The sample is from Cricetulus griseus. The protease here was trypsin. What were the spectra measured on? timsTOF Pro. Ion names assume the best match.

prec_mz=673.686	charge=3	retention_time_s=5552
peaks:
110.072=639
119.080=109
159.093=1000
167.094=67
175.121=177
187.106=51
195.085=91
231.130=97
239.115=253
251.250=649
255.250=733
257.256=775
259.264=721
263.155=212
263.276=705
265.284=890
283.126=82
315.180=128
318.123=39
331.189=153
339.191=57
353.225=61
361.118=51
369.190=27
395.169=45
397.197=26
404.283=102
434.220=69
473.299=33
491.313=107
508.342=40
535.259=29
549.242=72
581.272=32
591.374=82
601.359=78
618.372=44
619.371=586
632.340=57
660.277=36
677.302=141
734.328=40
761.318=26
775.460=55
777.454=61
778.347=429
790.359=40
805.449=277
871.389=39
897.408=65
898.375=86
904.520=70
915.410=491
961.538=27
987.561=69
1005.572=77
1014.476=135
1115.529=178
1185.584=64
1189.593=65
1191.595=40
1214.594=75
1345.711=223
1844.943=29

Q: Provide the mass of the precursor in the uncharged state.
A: Evaluating 3 × (m/z − 1.00728) gives 2018.036 Da.

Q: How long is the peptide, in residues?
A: It contains 14 residues.

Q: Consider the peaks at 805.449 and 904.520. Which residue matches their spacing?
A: The distance between the peaks is 99.071, which fits the residue mass of valine (V), 99.068.

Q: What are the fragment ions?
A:
imm(H) 110.072
imm(W) 159.093
y1 175.121
HT internal 239.115
y2-17 318.123
b1 404.283
y3 434.220
b2-18 473.299
b2 491.313
y4 549.242
a3 591.374
b3-18 601.359
b3 619.371
y5-17 660.277
y5 677.302
y6-17 761.318
a4 777.454
y6 778.347
b4 805.449
y7-18 897.408
y7-17 898.375
b5 904.520
y7 915.410
b6-18 987.561
b6 1005.572
y8 1014.476
y9 1115.529
y10 1214.594
b13 1844.943

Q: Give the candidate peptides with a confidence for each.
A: (+304.21)-VSQWVTVHTQDVC(+57.02)R (prob. 99%)

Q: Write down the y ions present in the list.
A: y1, y3, y4, y5, y6, y7, y8, y9 and y10.

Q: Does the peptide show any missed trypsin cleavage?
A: None present.

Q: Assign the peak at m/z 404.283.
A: The peak at m/z 404.283 is b1: the first residue (V), charge 1+.

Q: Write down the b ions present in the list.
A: b1, b2, b3, b4, b5, b6 and b13.